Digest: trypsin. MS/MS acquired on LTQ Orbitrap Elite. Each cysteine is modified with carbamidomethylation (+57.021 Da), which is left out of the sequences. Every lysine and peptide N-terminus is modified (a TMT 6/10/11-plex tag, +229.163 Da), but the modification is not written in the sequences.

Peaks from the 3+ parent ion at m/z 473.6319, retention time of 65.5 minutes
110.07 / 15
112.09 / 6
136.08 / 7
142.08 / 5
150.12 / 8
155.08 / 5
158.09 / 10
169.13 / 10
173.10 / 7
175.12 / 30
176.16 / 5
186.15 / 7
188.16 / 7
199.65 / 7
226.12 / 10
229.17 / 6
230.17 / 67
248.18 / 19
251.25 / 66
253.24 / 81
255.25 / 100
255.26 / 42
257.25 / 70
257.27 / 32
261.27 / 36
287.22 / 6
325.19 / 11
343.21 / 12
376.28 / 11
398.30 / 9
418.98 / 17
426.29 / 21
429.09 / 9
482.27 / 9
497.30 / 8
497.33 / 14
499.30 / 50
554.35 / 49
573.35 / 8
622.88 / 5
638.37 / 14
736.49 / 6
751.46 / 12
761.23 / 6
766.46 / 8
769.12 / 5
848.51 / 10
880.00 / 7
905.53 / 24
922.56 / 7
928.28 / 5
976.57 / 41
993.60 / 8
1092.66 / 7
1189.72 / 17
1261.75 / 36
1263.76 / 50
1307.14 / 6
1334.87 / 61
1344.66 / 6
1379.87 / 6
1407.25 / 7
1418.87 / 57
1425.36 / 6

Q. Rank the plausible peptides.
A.
* PVAGPLRPQVR (confident)

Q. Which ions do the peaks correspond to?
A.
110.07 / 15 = unknown
112.09 / 6 = immonium R-NH3
136.08 / 7 = unknown
142.08 / 5 = unknown
150.12 / 8 = unknown
155.08 / 5 = unknown
158.09 / 10 = y1-NH3
169.13 / 10 = unknown
173.10 / 7 = unknown
175.12 / 30 = y1
176.16 / 5 = unknown
186.15 / 7 = unknown
188.16 / 7 = unknown
199.65 / 7 = unknown
226.12 / 10 = AGP internal
229.17 / 6 = unknown
230.17 / 67 = tag ion
248.18 / 19 = unknown
251.25 / 66 = unknown
253.24 / 81 = unknown
255.25 / 100 = unknown
255.26 / 42 = unknown
257.25 / 70 = unknown
257.27 / 32 = unknown
261.27 / 36 = unknown
287.22 / 6 = unknown
325.19 / 11 = PQV internal
343.21 / 12 = unknown
376.28 / 11 = unknown
398.30 / 9 = a2
418.98 / 17 = unknown
426.29 / 21 = b2
429.09 / 9 = unknown
482.27 / 9 = y4-NH3
497.30 / 8 = y9²⁺
497.33 / 14 = b3
499.30 / 50 = y4
554.35 / 49 = b4
573.35 / 8 = b9²⁺
622.88 / 5 = unknown
638.37 / 14 = y5-NH3
736.49 / 6 = unknown
751.46 / 12 = y6-NH3
761.23 / 6 = unknown
766.46 / 8 = unknown
769.12 / 5 = unknown
848.51 / 10 = y7-NH3
880.00 / 7 = unknown
905.53 / 24 = y8-NH3
922.56 / 7 = y8
928.28 / 5 = unknown
976.57 / 41 = y9-NH3
993.60 / 8 = y9
1092.66 / 7 = y10
1189.72 / 17 = unknown
1261.75 / 36 = unknown
1263.76 / 50 = unknown
1307.14 / 6 = unknown
1334.87 / 61 = unknown
1344.66 / 6 = unknown
1379.87 / 6 = unknown
1407.25 / 7 = unknown
1418.87 / 57 = prec
1425.36 / 6 = unknown

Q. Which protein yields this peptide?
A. 60S ribosomal protein L13 (A0A3Q2DCX1), residues 50 to 60.

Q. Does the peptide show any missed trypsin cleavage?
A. No.

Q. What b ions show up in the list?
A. b2, b3, b4 and b9.

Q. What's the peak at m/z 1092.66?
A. The annotation at m/z 1092.66 is y10, which stands for the last 10 residues (VAGPLRPQVR), charge 1+.